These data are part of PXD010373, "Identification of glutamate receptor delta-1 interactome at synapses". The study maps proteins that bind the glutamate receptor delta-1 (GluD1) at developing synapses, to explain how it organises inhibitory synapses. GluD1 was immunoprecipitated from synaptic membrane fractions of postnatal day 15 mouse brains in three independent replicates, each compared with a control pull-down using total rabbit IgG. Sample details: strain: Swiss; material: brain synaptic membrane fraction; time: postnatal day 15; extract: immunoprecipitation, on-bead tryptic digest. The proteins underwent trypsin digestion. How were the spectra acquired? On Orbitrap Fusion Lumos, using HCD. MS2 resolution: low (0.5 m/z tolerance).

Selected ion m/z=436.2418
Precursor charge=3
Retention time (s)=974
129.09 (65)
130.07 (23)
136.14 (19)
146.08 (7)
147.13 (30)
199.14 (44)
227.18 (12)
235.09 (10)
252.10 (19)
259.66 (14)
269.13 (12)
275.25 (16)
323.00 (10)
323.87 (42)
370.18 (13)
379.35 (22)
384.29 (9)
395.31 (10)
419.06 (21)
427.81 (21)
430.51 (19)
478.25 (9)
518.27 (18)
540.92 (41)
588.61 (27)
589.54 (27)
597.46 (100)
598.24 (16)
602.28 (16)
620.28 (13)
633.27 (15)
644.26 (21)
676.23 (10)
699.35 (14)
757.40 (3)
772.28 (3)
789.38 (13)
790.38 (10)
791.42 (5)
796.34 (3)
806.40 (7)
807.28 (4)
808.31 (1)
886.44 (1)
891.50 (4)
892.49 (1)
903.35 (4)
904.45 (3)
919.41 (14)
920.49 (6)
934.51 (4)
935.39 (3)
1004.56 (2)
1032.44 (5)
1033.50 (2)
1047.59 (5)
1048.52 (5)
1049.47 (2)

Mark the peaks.
ion	m/z
y1-H2O	129.09
imm. Y	136.14
y1	147.13
a2	199.14
b2	227.18
y4++	259.66
y2	275.25
b6++	395.31
prec-H2O+++	430.51
y4	518.27
y8++	540.92
y9++	597.46
y5	633.27
b6	789.38
y6	796.34
b7	903.35
b7 iso1	904.45
b8	1032.44
b8 iso1	1033.50

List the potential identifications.
LLRQYDNEKK
Assignment confidence: 0.99

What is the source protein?
Formin-like protein 2 (Fmnl2, A2APV2), residues 51 to 60; the same sequence is also encoded elsewhere (other genes: 1).

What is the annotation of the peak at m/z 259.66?
The identity of the m/z 259.66 peak is y4++: the last 4 residues (NEKK), charge 2+.